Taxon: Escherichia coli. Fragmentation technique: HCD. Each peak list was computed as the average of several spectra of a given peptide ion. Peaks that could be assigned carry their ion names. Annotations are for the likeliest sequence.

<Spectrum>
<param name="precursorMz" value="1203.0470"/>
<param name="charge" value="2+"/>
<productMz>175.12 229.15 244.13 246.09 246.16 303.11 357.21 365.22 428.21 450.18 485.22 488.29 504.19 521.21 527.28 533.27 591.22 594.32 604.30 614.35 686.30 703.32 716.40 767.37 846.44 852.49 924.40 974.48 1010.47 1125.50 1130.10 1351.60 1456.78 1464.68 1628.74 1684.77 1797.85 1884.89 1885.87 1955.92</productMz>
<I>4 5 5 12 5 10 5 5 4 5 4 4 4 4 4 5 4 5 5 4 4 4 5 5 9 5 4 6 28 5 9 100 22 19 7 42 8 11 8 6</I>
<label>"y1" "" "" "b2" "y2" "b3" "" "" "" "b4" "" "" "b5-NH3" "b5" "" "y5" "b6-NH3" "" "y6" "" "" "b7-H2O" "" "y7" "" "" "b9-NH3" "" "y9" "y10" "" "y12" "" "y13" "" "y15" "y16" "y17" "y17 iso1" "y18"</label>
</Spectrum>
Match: NMGFASIGYIPEDGWYAGTEAR (prob. 99%)
Calculated mass: 2404.0794 Da